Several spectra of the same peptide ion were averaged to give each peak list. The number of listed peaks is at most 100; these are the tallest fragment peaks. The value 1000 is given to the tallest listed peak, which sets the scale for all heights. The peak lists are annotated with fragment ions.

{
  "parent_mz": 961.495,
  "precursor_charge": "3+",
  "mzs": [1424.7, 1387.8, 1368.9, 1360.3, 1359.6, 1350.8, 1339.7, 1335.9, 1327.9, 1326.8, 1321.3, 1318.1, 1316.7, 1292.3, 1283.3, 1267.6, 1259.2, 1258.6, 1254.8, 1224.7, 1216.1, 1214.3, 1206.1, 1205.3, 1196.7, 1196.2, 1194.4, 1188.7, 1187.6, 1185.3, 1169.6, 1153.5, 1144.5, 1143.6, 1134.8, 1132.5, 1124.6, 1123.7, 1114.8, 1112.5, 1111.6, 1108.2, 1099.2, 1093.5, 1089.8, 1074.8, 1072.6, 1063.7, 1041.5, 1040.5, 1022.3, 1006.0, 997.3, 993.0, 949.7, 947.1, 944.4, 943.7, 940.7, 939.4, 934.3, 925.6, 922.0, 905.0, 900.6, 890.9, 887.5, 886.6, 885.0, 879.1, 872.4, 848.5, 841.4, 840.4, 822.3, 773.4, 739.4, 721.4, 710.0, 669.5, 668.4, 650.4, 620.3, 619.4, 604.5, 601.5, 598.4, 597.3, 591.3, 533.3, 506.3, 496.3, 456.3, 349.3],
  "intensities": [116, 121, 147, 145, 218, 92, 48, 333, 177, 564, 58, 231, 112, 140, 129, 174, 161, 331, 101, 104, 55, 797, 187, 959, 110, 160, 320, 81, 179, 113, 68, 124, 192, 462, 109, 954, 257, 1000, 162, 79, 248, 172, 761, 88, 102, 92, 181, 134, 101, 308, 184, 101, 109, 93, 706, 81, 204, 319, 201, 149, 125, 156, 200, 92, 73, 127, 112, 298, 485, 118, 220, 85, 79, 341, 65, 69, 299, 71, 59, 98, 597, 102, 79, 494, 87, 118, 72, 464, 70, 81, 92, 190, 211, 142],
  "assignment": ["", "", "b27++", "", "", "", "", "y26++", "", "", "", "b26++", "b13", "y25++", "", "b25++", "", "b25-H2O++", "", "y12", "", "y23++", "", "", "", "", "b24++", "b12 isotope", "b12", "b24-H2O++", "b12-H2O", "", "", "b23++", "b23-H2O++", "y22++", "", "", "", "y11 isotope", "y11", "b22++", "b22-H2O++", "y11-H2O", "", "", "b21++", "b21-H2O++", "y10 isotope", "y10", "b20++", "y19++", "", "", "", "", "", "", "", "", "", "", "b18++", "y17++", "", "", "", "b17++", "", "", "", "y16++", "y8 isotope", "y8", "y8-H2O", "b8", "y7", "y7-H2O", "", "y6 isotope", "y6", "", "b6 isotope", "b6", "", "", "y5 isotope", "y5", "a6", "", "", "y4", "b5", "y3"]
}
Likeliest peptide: VISGVYPGVTTIELDNLAAETAATM(ox)TTK
Certainty: secure, 99%
Competing matches: n/a
PTMs: oxidation on M25 | Backbone bonds with an ion: 20 of 27 | Residues the ladder does not order: V1-I2, G4-V5, P7-G8, L14-N16, A19-E20

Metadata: The analysed material came from Schizosaccharomyces pombe. Note that fragmentation was by CID. Fragment masses are of low resolution, good to about 0.5 m/z.